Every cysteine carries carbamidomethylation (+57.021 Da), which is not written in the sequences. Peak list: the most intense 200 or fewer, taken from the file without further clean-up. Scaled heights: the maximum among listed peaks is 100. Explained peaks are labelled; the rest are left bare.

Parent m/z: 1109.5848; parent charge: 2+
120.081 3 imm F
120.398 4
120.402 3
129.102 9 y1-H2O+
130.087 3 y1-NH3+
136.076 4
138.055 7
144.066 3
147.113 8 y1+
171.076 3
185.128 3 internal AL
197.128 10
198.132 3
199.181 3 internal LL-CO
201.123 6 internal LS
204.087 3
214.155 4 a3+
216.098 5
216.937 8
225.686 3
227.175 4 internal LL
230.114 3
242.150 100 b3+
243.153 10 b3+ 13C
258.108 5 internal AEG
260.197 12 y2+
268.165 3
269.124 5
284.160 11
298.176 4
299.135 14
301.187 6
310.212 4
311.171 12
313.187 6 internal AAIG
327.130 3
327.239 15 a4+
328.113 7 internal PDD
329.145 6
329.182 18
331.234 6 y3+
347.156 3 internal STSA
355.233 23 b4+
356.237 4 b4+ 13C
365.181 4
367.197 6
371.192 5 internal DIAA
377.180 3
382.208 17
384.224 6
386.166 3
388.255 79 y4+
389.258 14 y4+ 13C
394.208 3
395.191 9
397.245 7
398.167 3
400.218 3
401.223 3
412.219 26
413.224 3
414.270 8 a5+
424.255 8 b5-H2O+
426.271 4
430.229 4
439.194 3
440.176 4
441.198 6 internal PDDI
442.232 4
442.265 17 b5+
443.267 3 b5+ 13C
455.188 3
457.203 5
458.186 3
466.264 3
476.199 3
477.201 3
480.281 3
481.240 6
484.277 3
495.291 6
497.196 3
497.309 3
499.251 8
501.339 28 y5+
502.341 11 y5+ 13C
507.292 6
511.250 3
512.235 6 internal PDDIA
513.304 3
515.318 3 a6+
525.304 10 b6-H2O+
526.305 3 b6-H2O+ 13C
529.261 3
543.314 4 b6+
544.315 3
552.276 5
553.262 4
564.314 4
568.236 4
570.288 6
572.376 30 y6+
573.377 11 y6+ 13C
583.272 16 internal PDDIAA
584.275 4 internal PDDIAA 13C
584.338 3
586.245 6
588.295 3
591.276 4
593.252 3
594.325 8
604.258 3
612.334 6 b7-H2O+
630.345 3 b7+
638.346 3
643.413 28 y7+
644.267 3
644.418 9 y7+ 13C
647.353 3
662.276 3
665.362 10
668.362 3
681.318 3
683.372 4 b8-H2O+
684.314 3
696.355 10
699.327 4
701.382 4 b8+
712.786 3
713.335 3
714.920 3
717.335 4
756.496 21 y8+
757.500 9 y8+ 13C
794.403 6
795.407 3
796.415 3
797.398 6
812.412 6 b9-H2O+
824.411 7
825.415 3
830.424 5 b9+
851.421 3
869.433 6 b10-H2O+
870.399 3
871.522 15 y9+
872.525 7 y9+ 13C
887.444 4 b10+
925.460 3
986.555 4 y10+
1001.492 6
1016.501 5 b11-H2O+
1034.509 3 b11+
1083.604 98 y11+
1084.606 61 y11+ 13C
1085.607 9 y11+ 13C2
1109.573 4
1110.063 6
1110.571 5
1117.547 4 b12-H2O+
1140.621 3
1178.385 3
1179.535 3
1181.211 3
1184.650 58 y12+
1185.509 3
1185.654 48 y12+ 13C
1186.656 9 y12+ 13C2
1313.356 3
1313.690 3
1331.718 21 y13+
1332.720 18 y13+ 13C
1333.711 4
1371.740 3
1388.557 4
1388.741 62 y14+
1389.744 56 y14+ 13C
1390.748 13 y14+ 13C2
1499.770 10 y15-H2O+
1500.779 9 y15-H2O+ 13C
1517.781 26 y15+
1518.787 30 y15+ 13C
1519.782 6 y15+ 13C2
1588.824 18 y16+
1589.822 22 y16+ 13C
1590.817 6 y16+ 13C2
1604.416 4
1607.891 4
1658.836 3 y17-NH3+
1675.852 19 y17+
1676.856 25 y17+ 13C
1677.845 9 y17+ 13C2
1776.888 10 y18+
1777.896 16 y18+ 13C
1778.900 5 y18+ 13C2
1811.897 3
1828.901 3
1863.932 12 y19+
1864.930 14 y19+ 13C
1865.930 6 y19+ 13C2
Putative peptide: GALLSTSAEGFTPDDIAAIGALK - very strong
Mods: none
Formula: C98H160N24O34
Calculated monoisotopic mass: 2217.1529 Da
Intensity explained: 71%
Taxon: Phaffia rhodozyma
Residues the ladder does not order: G1-L3

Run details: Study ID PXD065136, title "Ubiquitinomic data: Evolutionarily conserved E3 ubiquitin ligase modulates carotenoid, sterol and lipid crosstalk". Biological source: Phaffia rhodozyma. The study asks how the E3 ubiquitin ligase PTR1 regulates carotenoid, sterol and lipid metabolism in the astaxanthin-producing yeast Xanthophyllomyces dendrorhous. Ubiquitinated peptides from wild-type strain CBS 6938 cells were compared with those from a PTR1-disrupted mutant. Conditions of this sample: strain: CBS 6938; genotype: wild type; material: cells; time: 12 h culture; extract: K-ε-GG ubiquitin remnant peptide enrichment. Digested with trypsin. The measurements used Q Exactive HF-X as the mass spectrometer and HCD for fragmentation.